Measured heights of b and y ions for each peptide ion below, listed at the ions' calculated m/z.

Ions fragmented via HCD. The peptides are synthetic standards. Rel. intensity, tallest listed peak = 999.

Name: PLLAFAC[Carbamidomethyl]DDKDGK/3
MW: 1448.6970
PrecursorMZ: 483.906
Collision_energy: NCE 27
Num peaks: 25
147.113 40 y1
204.134 450 y2
211.144 529 b2
224.132 20 y4²⁺
281.645 70 y5²⁺
319.161 60 y3
324.228 180 b3
395.265 150 b4
419.174 110 y7²⁺
447.256 80 y4
454.693 150 y8²⁺
528.227 450 y9²⁺
542.334 150 b5
562.283 90 y5
563.745 509 y10²⁺
613.371 80 b6
620.287 999 y11²⁺
623.792 210 b11²⁺
676.829 360 y12²⁺
677.310 450 y6
837.341 310 y7
888.428 10 b8
908.378 310 y8
1055.446 150 y9
1126.483 110 y10

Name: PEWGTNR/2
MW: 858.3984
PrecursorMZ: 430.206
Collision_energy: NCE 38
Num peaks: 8
175.119 420 y1
227.103 300 b2
289.162 40 y2
390.210 90 y3
413.182 60 b3
447.231 500 y4
633.310 999 y5
762.353 549 y6

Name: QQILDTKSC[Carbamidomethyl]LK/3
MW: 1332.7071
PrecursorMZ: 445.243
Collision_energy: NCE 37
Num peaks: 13
147.113 190 y1
257.124 60 b2
260.197 200 y2
318.181 90 y5²⁺
368.705 280 y6²⁺
420.228 150 y3
426.218 110 y7²⁺
482.760 120 y8²⁺
507.260 999 y4
635.354 240 y5
736.402 190 y6
851.429 250 y7
964.513 60 y8

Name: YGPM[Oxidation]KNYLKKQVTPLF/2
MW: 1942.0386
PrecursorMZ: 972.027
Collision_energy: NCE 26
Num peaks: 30
279.170 90 y2
318.145 30 b3
376.223 999 y3
465.180 80 b4
477.271 340 y4
576.339 20 y5
593.275 70 b5
620.331 10 b10²⁺
684.361 60 b11²⁺
704.398 50 y6
707.318 60 b6
733.895 150 b12²⁺
784.419 749 b13²⁺
832.493 130 y7
832.945 60 b14²⁺
861.984 200 y14²⁺
870.381 70 b7
889.487 440 b15²⁺
890.495 230 y15²⁺
960.588 110 y8
983.466 130 b8
1073.672 70 y9
1111.560 80 b9
1236.735 50 y10
1239.655 60 b10
1350.778 70 y11
1367.714 40 b11
1466.782 90 b12
1478.873 30 y12
1567.830 190 b13

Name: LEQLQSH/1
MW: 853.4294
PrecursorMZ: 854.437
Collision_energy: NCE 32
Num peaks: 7
156.077 490 y1
243.109 500 y2
243.134 170 b2
371.193 999 b3
612.310 180 y5
699.367 110 b6
741.353 70 y6

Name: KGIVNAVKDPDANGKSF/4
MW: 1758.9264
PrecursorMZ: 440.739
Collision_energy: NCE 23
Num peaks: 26
166.086 255 y1
186.124 85 b2
253.118 42 y2
256.663 42 b5²⁺
276.642 64 y5²⁺
292.182 42 b6²⁺
299.208 106 b3
312.161 64 y6²⁺
379.880 21 b11³⁺
381.213 21 y3
398.276 191 b4
438.235 468 y4
463.277 234 b9²⁺
511.803 85 b10²⁺
512.319 213 b5
532.290 42 b16³⁺
539.762 85 y10²⁺
552.278 298 y5
569.317 999 b11²⁺
583.356 170 b6
589.296 85 y11²⁺
604.835 255 b12²⁺
623.315 85 y6
624.815 64 y12²⁺
681.836 21 y13²⁺
682.425 21 b7

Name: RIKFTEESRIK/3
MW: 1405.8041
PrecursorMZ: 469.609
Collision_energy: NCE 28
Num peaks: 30
147.113 140 y1
199.647 10 b3²⁺
252.169 60 y4²⁺
260.197 40 y2
270.192 150 b2
273.182 230 b4²⁺
316.690 80 y5²⁺
323.705 190 b5²⁺
381.211 110 y6²⁺
388.227 160 b6²⁺
398.287 410 b3
416.298 60 y3
431.735 310 y7²⁺
452.748 110 b7²⁺
496.264 30 b8²⁺
503.330 699 y4
505.269 120 y8²⁺
545.356 260 b4
569.317 60 y9²⁺
574.315 320 b9²⁺
625.859 30 y10²⁺
630.857 170 b10²⁺
632.373 999 y5
646.404 90 b5
761.415 729 y6
775.446 80 b6
862.463 300 y7
904.489 30 b7
991.521 20 b8
1009.531 50 y8

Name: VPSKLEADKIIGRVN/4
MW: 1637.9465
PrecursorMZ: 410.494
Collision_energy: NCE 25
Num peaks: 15
279.672 10 y5²⁺
336.214 20 y6²⁺
400.261 30 y7²⁺
445.252 130 y4
452.605 10 y12³⁺
481.616 70 y13³⁺
493.293 20 y9²⁺
513.967 999 y14³⁺
541.316 30 b10²⁺
557.814 20 y10²⁺
558.336 200 y5
614.356 50 y11²⁺
671.420 50 y6
678.404 40 y12²⁺
721.920 70 y13²⁺

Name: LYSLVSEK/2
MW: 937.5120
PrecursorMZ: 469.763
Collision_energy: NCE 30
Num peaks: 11
147.113 70 y1
276.155 60 y2
277.155 140 b2
363.187 300 y3
364.187 70 b3
462.256 160 y4
575.340 90 y5
576.339 20 b5
662.372 999 y6
663.371 260 b6
825.435 290 y7

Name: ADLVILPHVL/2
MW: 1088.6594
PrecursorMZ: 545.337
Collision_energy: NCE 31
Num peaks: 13
187.071 100 b2
231.170 10 y2
300.155 759 b3
346.229 10 y6²⁺
368.229 200 y3
395.763 10 y7²⁺
399.224 260 b4
465.282 999 y4
512.308 70 b5
578.366 280 y5
691.450 509 y6
790.519 180 y7
903.603 40 y8

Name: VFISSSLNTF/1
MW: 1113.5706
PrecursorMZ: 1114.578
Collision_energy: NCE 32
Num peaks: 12
247.144 999 b2
267.134 90 y2
360.228 370 b3
381.177 70 y3
447.260 360 b4
494.261 60 y4
534.292 70 b5
581.293 30 y5
621.324 160 b6
734.408 50 b7
848.451 50 b8
949.499 40 b9

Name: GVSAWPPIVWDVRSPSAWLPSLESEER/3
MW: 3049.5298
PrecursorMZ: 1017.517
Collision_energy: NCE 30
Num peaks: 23
157.097 40 b2
175.119 40 y1
244.129 50 b3
304.162 40 y2
315.166 90 b4
473.727 40 y8²⁺
501.246 130 b5
520.236 40 y4
598.298 20 b6
849.395 10 y7
872.437 20 y15²⁺
921.971 240 y16²⁺
946.448 160 y8
979.484 30 y17²⁺
1059.532 20 y9
1072.524 60 y18²⁺
1122.058 40 y19²⁺
1178.600 20 y20²⁺
1227.127 180 y21²⁺
1245.611 10 y10
1275.653 999 y22²⁺
1368.693 80 y23²⁺
1447.727 10 y25²⁺

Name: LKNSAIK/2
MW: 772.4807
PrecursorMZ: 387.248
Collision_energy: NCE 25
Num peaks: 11
147.113 220 y1
242.186 120 b2
260.197 80 y2
330.706 300 y6²⁺
331.234 10 y3
356.229 20 b3
418.266 80 y4
514.298 130 b5
532.309 999 y5
627.382 80 b6
660.404 519 y6

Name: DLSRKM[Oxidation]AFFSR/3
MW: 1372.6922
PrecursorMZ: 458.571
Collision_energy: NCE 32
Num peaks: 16
175.119 111 y1
229.118 71 b2
262.151 91 y2
278.648 20 y4²⁺
374.195 30 b6²⁺
409.219 373 y3
409.713 10 b7²⁺
451.731 30 y7²⁺
472.251 30 b4
529.782 50 y8²⁺
556.288 232 y4
573.298 999 y9²⁺
600.346 111 b5
627.325 192 y5
629.840 40 y10²⁺
774.360 20 y6